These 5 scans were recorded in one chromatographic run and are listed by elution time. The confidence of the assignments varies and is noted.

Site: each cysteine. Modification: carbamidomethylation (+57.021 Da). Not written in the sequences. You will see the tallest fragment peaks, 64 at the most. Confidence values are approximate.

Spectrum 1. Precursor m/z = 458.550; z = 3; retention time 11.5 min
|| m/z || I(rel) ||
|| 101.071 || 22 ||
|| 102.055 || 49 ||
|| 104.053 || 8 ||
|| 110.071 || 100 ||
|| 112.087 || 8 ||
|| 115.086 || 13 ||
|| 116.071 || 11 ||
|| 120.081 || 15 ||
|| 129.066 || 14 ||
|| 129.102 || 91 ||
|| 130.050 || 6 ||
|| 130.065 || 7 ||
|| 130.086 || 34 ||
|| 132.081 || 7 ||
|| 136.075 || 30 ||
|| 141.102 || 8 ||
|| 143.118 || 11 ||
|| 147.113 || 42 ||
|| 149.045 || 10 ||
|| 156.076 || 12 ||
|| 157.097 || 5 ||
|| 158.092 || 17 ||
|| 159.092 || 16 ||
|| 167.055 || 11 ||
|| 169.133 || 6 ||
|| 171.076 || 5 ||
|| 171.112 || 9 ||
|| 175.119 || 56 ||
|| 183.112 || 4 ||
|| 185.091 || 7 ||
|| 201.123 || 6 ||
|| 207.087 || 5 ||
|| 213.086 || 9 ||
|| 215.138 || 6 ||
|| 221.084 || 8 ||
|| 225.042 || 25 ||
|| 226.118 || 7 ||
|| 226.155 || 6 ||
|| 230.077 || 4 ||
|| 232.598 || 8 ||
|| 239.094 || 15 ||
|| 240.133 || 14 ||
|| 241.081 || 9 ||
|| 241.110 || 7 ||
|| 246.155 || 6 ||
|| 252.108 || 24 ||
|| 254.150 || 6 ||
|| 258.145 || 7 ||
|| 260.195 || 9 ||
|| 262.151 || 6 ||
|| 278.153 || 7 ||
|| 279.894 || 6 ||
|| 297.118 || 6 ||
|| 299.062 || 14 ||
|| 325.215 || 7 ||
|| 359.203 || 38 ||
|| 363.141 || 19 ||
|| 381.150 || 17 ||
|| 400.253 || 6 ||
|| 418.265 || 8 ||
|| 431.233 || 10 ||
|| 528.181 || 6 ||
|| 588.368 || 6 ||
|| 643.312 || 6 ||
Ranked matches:
* HNEM(ox)EEAVGTIK	99%
Intensity explained: 46%
Measured neutral mass: 1372.628 Da
Peaks accounted for: 102.055 (imm E), 104.053 (imm M), 110.071 (imm H), 129.102 (y1-H2O), 130.086 (y1-NH3), 147.113 (y1), 201.123 (y4-NH3(2+)), 240.133 (int VGT-H2O), 252.108 (b2), 258.145 (int VGT), 260.195 (y2), 363.141 (b3-H2O), 381.150 (b3), 400.253 (y4-H2O), 418.265 (y4), 528.181 (b4), 588.368 (y6)

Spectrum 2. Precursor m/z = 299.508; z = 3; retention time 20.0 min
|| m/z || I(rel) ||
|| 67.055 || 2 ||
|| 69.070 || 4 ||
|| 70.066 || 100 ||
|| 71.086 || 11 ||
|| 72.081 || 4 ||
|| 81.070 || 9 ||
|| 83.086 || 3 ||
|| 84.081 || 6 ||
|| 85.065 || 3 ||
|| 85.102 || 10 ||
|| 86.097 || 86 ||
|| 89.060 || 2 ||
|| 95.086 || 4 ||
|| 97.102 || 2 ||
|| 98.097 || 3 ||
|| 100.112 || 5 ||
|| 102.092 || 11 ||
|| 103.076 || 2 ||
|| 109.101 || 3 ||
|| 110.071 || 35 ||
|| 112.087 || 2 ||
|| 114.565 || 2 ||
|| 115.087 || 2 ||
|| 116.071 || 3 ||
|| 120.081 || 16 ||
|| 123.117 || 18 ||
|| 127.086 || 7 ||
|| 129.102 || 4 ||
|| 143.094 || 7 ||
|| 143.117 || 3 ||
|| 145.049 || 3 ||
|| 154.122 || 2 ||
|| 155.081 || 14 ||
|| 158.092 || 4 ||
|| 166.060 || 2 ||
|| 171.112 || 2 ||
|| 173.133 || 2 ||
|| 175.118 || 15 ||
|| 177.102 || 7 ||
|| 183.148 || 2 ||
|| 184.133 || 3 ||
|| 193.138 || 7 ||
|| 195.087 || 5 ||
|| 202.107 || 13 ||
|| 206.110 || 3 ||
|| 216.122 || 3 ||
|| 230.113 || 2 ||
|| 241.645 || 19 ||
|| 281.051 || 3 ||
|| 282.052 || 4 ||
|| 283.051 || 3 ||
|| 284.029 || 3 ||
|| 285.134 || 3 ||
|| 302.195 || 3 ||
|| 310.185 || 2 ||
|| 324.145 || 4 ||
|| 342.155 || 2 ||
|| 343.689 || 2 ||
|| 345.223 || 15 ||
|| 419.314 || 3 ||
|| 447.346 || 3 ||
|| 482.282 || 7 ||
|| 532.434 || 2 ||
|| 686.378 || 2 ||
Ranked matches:
* LPGFHGLR	90%
Intensity explained: 63%
Measured neutral mass: 895.502 Da
Peaks accounted for: 70.066 (imm P), 86.097 (imm L/I), 110.071 (imm H), 112.087 (imm R-NH3), 120.081 (imm F), 127.086 (int PG-CO), 143.117 (int GL-CO), 155.081 (int PG), 158.092 (y1-NH3), 171.112 (int GL), 175.118 (y1), 183.148 (a2), 195.087 (int HG), 241.645 (y4(2+)), 285.134 (int FH), 342.155 (int GFH), 343.689 (y6(2+)), 345.223 (y3), 482.282 (y4), 686.378 (y6)

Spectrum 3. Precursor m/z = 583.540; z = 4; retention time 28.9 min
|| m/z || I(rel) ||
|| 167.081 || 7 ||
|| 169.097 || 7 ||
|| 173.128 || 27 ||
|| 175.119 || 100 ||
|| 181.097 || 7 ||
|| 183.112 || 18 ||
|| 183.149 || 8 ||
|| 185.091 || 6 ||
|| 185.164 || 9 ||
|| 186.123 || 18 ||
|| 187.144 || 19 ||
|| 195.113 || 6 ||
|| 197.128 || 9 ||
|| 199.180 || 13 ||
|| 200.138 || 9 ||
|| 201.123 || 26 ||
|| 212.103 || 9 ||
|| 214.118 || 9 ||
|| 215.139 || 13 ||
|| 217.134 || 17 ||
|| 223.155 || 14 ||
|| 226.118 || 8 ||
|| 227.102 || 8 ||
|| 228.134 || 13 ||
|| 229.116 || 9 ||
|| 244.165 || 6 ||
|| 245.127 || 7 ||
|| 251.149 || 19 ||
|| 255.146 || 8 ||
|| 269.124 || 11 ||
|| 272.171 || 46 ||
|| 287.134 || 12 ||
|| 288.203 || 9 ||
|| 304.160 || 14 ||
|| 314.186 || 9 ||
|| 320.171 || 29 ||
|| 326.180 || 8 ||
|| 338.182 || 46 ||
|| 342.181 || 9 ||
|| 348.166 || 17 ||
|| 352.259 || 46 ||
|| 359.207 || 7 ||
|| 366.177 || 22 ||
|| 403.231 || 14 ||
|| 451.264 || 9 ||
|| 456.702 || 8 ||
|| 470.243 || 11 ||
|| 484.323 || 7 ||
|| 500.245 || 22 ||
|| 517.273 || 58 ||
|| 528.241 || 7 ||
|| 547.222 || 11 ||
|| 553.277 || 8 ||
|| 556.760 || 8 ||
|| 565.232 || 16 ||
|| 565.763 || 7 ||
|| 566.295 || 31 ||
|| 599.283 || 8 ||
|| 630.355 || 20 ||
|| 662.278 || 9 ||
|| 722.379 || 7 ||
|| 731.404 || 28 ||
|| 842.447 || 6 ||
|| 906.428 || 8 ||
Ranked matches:
* SLHLDPENHSPPFQ(deam)TINVER	50%
* SLHLDPENHSPPFQTINVER as its M+1 isotope	45%
Measured neutral mass: 2330.131 Da
Peaks accounted for under the best match: 167.081 (int SP-H2O), 173.128 (a2), 175.119 (y1), 183.112 (b2-H2O), 185.091 (int SP), 186.123 (int NV-CO), 187.144 (int TI-CO), 195.113 (int PP), 197.128 (int TI-H2O), 200.138 (int IN-CO), 201.123 (b2), 214.118 (int NV), 215.139 (int TI), 217.134 (b4-H2O(2+)), 223.155 (int LH-CO), 227.102 (int PE), 228.134 (int IN), 229.116 (int LD), 245.127 (int PF), 251.149 (int LH), 287.134 (y2-NH3), 304.160 (y2), 320.171 (b3-H2O), 338.182 (b3), 342.181 (int PPF), 366.177 (int HLD), 403.231 (y3), 451.264 (b4), 500.245 (y4-NH3), 517.273 (y4), 556.760 (b10-H2O(2+)), 565.232 (int PENHS), 565.763 (b10(2+)), 566.295 (b5), 630.355 (y5), 731.404 (y6), 906.428 (b8)

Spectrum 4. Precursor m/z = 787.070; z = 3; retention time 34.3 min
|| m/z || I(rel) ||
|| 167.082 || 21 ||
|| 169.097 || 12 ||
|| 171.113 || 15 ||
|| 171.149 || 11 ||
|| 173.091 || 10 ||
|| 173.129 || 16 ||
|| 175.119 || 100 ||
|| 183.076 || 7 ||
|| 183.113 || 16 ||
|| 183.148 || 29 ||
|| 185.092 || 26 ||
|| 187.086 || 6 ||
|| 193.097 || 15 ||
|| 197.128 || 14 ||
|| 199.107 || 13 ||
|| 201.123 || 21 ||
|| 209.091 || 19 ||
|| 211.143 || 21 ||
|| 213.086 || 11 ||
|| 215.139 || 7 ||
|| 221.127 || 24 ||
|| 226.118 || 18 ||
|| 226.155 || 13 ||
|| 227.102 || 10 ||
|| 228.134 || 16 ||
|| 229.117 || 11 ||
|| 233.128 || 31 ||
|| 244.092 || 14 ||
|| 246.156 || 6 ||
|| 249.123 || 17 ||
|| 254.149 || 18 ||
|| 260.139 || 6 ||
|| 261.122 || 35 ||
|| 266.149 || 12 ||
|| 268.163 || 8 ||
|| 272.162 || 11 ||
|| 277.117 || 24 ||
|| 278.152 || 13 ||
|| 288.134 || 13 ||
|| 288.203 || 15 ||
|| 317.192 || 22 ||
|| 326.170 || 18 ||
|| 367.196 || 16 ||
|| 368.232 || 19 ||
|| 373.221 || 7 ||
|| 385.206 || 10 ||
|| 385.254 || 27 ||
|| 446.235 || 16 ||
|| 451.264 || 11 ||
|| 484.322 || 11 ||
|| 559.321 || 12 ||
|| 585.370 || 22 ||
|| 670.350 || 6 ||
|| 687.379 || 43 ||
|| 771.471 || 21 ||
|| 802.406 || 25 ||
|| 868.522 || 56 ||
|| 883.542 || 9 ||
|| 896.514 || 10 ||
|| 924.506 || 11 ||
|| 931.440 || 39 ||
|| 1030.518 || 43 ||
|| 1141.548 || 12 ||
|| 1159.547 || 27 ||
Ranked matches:
* N(deam)KPYISWPSSGGSEPSVTVPLR	80%
* NKPYISWPSSGGSEPSVTVPLR as its M+1 isotope	10%
Measured neutral mass: 2358.188 Da
Peaks accounted for under the best match: 175.119 (y1), 226.118 (b2-H2O), 227.102 (b2-NH3), 288.203 (y2), 368.232 (y3-NH3), 385.206 (int PSVT), 385.254 (y3), 484.322 (y4), 585.370 (y5), 771.471 (y7), 868.522 (y8)

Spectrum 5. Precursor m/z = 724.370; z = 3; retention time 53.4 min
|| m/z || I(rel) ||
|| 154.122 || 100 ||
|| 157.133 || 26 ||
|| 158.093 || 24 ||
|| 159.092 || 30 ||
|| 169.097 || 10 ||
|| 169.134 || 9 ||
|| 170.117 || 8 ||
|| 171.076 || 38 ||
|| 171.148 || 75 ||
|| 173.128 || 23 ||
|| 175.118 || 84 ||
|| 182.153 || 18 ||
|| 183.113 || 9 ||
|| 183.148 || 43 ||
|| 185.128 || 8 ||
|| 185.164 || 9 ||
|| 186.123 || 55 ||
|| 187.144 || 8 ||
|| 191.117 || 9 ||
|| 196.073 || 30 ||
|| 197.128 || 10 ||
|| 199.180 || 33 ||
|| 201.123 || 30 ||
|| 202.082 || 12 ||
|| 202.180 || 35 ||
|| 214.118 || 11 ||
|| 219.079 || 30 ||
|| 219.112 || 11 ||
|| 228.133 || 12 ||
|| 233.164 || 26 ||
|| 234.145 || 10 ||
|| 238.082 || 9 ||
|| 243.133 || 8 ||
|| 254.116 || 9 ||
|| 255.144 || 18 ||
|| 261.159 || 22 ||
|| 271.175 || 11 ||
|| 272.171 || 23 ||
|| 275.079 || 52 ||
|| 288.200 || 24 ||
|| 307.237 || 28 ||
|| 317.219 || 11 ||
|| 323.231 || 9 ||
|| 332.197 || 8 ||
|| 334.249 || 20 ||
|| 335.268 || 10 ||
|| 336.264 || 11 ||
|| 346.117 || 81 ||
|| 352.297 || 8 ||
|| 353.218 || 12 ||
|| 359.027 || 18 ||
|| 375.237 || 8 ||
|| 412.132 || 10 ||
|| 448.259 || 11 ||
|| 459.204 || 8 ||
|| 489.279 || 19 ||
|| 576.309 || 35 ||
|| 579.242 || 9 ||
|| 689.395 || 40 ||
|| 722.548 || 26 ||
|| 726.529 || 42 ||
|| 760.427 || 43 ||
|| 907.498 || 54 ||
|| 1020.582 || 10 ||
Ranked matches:
* NCAISTENFLIFALSNSLR as its M+1 isotope	90%
Intensity explained: 32%
Measured neutral mass: 2170.088 Da (M+1 peak)
Peaks accounted for: 158.093 (y1-NH3), 175.118 (y1), 271.175 (y2-NH3), 275.079 (b2), 288.200 (y2), 332.197 (int IFA), 346.117 (b3), 375.237 (y3), 459.204 (b4), 489.279 (y4), 576.309 (y5), 689.395 (y6), 760.427 (y7), 907.498 (y8), 1020.582 (y9)

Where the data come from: The sample was sourced from Homo sapiens. The study asks whether protein cargo in exosomes stays ubiquitylated, by profiling the proteome and ubiquitylation sites of human urinary exosomes. Exosome proteins were fractionated and analysed as a total proteome. Ubiquitin-remnant peptides were enriched by immunoprecipitation to map ubiquitylation sites and linkage types. Urinary exosomes isolated from human urine; proteins digested, peptides fractionated for deep proteome analysis; ubiquitin-remnant (K-GG) peptides enriched by immunoprecipitation; LC-MS/MS on Q Exactive. Sample details: material: urinary exosomes. For digestion, trypsin was used. Fragmentation type: HCD.